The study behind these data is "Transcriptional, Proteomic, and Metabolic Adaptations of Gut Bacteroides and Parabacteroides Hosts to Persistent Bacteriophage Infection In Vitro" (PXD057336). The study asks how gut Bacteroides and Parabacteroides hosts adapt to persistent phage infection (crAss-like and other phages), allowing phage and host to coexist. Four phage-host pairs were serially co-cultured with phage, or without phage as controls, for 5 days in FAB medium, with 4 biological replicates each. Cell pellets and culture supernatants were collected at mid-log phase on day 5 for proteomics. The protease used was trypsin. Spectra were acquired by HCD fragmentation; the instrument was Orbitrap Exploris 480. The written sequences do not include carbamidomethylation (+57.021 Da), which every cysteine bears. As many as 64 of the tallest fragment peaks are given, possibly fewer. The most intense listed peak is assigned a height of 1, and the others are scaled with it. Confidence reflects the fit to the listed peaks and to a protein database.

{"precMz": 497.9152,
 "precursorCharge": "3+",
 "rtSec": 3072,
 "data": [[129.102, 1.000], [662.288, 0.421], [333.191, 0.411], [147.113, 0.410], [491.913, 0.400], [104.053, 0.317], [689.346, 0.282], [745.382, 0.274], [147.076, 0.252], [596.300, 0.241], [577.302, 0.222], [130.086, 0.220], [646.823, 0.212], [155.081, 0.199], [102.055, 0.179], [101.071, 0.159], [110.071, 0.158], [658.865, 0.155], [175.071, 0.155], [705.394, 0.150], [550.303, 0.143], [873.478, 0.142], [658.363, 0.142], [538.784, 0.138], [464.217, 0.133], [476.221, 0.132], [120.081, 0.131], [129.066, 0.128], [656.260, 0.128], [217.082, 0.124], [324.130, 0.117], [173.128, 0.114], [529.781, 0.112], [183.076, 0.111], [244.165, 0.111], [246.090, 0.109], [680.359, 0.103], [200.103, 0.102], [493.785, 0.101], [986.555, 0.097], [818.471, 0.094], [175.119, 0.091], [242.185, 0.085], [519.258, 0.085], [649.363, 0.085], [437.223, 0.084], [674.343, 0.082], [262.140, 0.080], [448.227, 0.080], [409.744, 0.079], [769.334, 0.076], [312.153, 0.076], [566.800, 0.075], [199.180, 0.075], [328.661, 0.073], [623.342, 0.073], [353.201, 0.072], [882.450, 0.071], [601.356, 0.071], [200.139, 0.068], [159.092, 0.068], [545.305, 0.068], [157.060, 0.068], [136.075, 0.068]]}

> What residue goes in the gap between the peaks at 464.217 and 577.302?
The spacing comes out at 113.085. That corresponds to leucine or isoleucine (L/I), residue mass 113.084.

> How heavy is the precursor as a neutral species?
That works out to 1490.724 Da: (m/z − 1.00728) × 3.

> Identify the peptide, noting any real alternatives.
QATDEEIKLMADK, probability 99%

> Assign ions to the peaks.
mz,ion
147.113,y1
262.140,y2
464.217,y4
577.302,y5
705.394,y6
353.201,y6^2
409.744,y7^2
538.784,y9^2
596.300,y10^2
646.823,y11^2
200.103,b2
129.102,y1-H2O
130.086,y1-NH3
529.781,y9-H2O^2
183.076,b2-NH3
769.334,b7-H2O
101.071,a1
491.913,precursor-H2O^3
102.055,imm(E)
104.053,imm(M)

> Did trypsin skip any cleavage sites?
1 altogether: after K8.

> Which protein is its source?
Iron-containing alcohol dehydrogenase (DWX27_07410, A0AAQ0RSI3, Bacteroides intestinalis), residues 353 to 365; it is shared, with other genes numbering 4.

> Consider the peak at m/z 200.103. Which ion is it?
The m/z 200.103 peak is b2, meaning the first 2 residues (QA), charge 1+.

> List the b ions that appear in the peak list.
b2.